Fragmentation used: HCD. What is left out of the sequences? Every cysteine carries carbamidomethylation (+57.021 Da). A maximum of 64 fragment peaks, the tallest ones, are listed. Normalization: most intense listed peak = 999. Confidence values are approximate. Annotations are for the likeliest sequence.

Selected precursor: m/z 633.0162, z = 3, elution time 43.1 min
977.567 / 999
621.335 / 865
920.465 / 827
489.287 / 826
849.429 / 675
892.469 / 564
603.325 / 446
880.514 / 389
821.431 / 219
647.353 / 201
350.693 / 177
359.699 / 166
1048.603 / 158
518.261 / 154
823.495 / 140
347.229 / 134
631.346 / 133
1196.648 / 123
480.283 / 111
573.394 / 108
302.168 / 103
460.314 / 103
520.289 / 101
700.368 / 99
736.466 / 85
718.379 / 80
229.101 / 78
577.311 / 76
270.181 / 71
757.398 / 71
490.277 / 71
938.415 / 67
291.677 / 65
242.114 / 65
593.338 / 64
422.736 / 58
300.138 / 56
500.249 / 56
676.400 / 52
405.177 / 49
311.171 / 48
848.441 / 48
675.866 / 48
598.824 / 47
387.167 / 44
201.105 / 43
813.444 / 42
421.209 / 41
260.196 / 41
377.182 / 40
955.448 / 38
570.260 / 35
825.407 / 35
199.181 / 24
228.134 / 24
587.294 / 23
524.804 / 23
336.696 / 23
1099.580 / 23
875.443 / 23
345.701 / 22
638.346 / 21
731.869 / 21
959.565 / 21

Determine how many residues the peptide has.
It has 17 residues.

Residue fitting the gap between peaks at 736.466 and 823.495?
Between the peaks lies a gap of 87.029, matching serine (S), for which the residue mass is 87.032.

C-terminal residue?
Lysine, written K.

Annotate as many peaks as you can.
| m/z | ion |
|---|---|
| 260.196 | y2 +IK |
| 347.229 | y3 +S |
| 460.314 | y4 +I |
| 573.394 | y5 +L |
| 736.466 | y6 +Y |
| 823.495 | y7 +S |
| 880.514 | y8 +G |
| 977.567 | y9 +P |
| 489.287 | y9²⁺ |
| 1048.603 | y10 +A |
| 524.804 | y10²⁺ |
| 821.431 | y15²⁺ |
| 520.289 | b4 |
| 621.335 | b5 +T |
| 311.171 | b5²⁺ |
| 359.699 | b6²⁺ +P |
| 849.429 | b7 +M |
| 920.465 | b8 +A |
| 959.565 | y9-H2O |
| 480.283 | y9-H2O²⁺ |
| 603.325 | b5-H2O |
| 302.168 | b5-H2O²⁺ |
| 350.693 | b6-H2O²⁺ |
| 593.338 | a5 |
| 892.469 | a8 |
| 201.105 | internal PM-CO |
| 229.101 | internal PM |
| 242.114 | internal PGS |
| 300.138 | internal PMA |
| 405.177 | internal PGSY |
| 421.209 | internal GSYL |
| 518.261 | internal PGSYL |
| 631.346 | internal PGSYLI |

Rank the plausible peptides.
RVTYTPMAPGSYLISIK [99%]

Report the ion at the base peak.
At m/z 977.567: y9, corresponding to the last 9 residues (PGSYLISIK), charge 1+.

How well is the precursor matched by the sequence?
The theoretical m/z is 633.0132, which gives an error of +4.7 ppm.

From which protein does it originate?
Filamin-A (FLNA, P21333), residues 2484 to 2500.

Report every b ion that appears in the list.
b4, b5, b6, b7 and b8.